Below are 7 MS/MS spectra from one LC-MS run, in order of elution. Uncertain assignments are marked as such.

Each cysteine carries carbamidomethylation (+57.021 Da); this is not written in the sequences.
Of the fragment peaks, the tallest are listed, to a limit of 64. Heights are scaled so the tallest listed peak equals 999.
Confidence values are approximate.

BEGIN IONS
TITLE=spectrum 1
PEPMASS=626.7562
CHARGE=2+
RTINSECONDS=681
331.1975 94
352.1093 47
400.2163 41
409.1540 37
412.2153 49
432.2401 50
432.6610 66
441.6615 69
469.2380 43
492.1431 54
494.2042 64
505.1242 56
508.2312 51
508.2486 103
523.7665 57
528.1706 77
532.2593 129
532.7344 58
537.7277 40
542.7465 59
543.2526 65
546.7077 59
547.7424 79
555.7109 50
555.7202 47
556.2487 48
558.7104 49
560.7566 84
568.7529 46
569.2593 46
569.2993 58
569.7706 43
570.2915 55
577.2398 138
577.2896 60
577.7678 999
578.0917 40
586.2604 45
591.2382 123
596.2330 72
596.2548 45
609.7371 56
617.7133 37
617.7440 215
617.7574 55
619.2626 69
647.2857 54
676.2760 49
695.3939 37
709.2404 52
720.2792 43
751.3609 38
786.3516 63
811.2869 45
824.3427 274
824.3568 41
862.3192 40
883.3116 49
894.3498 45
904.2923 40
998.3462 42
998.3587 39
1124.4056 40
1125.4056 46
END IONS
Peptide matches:
  AALDHSCS(+79.97)PSK, 0.75
  AALDHS(+79.97)CSPSK, 0.20
These differ only in where the modification sits.
Source protein: Kinesin-like protein KIF24 (KIF24, Q5T7B8) | Protein positions: 904-914
Ion assignments for the first candidate:
331.1975  y3
400.2163  y4-H3PO4
432.6610  y7-H2O²⁺
441.6615  y7²⁺
508.2486  b5
546.7077  y9-H2O²⁺
555.7202  y9²⁺
577.7678  prec-H3PO4²⁺
591.2382  y10²⁺
617.7440  prec-H2O²⁺
647.2857  y6-H3PO4
824.3427  b8-H3PO4
904.2923  b8-H2O

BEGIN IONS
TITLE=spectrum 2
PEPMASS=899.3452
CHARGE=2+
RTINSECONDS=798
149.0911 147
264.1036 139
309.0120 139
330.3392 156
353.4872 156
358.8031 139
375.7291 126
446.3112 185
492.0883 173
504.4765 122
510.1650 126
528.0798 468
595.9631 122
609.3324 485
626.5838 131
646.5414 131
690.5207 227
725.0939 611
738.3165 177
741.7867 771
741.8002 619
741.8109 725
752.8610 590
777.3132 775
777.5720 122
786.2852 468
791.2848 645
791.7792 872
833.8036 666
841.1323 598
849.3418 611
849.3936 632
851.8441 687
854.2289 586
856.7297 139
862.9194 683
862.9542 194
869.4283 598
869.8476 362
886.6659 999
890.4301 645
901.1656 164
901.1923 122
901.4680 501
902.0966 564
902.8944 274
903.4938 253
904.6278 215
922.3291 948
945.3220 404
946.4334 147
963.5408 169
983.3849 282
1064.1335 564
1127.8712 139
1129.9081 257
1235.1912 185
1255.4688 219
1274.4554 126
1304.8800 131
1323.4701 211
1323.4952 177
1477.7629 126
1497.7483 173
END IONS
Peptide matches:
  SDSGKPY(+79.97)YY(+79.97)NSQTK, 0.15
  SDSGKPY(+79.97)Y(+79.97)YNSQTK, 0.15
  SDSGKPY(+79.97)YYNSQT(+79.97)K, 0.05
  anything else, 0.65
These differ only in where the modification sits.
Ion assignments for the first candidate:
983.3849  y7
1323.4701  y9

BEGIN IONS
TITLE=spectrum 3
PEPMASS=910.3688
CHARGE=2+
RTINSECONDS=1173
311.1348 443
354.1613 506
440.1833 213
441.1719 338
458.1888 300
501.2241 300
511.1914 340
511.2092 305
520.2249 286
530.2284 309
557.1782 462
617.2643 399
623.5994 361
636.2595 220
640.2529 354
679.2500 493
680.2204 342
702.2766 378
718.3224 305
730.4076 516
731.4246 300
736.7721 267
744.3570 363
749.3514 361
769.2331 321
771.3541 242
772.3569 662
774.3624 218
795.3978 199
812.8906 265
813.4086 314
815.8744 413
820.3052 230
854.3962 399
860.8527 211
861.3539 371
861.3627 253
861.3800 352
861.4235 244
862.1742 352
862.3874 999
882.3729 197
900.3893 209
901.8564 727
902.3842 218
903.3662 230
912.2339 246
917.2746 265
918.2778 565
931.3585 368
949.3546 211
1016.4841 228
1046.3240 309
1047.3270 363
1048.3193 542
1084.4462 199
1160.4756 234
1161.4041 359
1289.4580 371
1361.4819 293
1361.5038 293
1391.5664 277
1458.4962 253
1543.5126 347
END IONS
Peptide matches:
  KCS(+79.97)PGS(+79.97)PTDPNATLSK, 0.45
  KCSPGS(+79.97)PT(+79.97)DPNATLSK, 0.05
  KCS(+79.97)PGSPT(+79.97)DPNATLSK, 0.05
  anything else, 0.45
These differ only in where the modification sits.
Ion assignments for the first candidate:
730.4076  y7
861.3800  prec-H3PO4²⁺
901.8564  prec-NH3²⁺

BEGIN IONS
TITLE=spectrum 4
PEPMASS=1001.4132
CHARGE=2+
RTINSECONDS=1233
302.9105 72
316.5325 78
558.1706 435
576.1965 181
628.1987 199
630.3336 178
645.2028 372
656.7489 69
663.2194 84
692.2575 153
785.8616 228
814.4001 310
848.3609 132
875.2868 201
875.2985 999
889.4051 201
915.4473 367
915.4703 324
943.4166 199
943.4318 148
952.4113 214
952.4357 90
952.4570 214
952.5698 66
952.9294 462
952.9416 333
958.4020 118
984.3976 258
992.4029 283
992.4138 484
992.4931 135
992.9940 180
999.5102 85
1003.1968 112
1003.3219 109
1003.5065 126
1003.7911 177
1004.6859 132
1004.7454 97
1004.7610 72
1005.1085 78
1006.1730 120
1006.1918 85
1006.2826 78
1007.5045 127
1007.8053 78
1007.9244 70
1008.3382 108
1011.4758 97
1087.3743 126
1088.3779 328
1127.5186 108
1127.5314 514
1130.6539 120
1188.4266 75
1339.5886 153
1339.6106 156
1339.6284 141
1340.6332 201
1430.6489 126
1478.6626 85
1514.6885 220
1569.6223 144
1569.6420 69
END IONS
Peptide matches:
  SHS(+79.97)PSSPDPDTPSPVGDSR, 0.50
  S(+79.97)HSPSSPDPDTPSPVGDSR, 0.05
  anything else, 0.45
These differ only in where the modification sits.
Ion assignments for the first candidate:
558.1706  b5-H2O
645.2028  b6-H2O
663.2194  b6
814.4001  y8
875.2985  b8
915.4473  y9
952.4357  prec-H3PO4²⁺
992.4029  prec-H2O²⁺
1087.3743  b10
1127.5314  y11
1188.4266  b11
1339.6106  y13

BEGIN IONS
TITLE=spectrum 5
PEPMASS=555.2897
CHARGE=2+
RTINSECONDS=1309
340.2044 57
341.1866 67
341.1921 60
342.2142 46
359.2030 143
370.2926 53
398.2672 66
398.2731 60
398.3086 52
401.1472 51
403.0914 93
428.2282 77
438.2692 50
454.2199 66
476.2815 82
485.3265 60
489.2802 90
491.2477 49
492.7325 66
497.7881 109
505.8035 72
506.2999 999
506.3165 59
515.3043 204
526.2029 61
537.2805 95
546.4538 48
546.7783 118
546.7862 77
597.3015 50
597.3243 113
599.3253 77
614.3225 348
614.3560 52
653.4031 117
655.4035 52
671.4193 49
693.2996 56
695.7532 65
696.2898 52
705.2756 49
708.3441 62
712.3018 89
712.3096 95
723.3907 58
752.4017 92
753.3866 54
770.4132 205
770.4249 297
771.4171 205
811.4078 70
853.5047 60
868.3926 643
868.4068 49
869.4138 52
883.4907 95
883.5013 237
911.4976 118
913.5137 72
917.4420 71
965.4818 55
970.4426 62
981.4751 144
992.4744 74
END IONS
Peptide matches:
  KLGVSVS(+79.97)PSR, 0.95
Share of listed intensity explained: 50% | Source protein: Zinc finger CCCH domain-containing protein 18 (ZC3H18, Q86VM9) | Protein positions: 528-537
Ion assignments:
341.1921  y3-H2O
359.2030  y3
398.2731  b4
428.2282  y4-H3PO4
506.2999  prec-H3PO4²⁺
526.2029  y4
546.7783  prec-NH3²⁺
614.3225  y6-H3PO4
653.4031  b7-H3PO4
712.3018  y6
770.4132  y8-H3PO4
771.4171  y8-H3PO4 iso1
868.3926  y8
883.5013  y9-H3PO4
917.4420  b9-H2O
981.4751  y9

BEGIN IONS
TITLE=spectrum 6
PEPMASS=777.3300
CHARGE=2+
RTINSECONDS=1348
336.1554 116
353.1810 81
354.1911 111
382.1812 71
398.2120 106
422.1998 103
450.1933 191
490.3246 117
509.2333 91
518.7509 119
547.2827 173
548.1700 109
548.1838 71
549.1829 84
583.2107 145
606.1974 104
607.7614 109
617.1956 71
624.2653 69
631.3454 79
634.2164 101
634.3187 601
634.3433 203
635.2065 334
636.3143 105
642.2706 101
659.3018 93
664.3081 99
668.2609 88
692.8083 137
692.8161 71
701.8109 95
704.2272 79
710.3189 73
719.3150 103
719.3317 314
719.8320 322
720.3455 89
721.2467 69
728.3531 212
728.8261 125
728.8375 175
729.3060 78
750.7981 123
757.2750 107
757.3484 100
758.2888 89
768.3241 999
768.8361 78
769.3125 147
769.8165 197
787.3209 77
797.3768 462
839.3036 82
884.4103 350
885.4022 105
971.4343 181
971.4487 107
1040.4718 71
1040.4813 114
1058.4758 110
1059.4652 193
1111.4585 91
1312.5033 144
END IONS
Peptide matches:
  QLSS(+79.97)SSSYSGDISR, 0.50
  QLS(+79.97)SSSSYSGDISR, 0.35
  QLSSS(+79.97)SSYSGDISR, 0.10
These differ only in where the modification sits.
Source protein: Multidrug resistance-associated protein 1 (ABCC1, P33527) | Protein positions: 913-926
Ion assignments for the first candidate:
547.2827  y5
583.2107  b5
607.7614  y12-H3PO4²⁺
634.3187  y6
659.3018  b7-H3PO4
664.3081  y13-H3PO4²⁺
757.2750  b7
768.3241  prec-H2O²⁺
797.3768  y7
884.4103  y8
971.4487  y9
1040.4718  y10-H2O
1058.4758  y10
1312.5033  y12

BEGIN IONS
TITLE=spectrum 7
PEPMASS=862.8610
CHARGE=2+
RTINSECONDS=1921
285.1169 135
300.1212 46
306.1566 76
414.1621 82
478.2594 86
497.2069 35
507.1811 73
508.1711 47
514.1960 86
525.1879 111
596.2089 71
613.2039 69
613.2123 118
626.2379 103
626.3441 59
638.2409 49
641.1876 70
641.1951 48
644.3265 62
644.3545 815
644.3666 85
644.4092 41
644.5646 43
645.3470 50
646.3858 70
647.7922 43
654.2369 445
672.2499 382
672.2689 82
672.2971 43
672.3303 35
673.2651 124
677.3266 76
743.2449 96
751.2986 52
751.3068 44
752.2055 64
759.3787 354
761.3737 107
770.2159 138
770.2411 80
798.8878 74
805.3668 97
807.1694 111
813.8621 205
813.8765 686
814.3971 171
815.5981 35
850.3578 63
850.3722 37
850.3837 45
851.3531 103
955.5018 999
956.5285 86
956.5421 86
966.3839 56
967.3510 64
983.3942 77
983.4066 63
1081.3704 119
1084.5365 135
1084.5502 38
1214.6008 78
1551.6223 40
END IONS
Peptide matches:
  SS(+79.97)QEEEPVDPQLMR, 0.55
  S(+79.97)SQEEEPVDPQLMR, 0.40
These differ only in where the modification sits.
Source protein: Pre-B-cell leukemia transcription factor 2 (PBX2, P40425) | Protein positions: 104-117
Ion assignments for the first candidate:
285.1169  b3-H3PO4
306.1566  y2
414.1621  b4-H3PO4
478.2594  y8²⁺
641.1876  b5
644.3545  y5
672.2499  b6-H3PO4
752.2055  b6-H2O
759.3787  y6
770.2159  b6
813.8765  prec-H3PO4²⁺
955.5018  y8
983.3942  b9-H3PO4
1081.3704  b9
1084.5502  y9

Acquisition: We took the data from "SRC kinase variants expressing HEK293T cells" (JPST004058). The sample derives from Homo sapiens. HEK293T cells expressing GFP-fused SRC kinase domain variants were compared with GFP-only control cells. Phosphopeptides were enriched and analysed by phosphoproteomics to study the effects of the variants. Sample conditions: strain: HEK293T; material: cell lysate; extract: TiO2 phosphopeptide enrichment. Proteolysis was carried out with trypsin.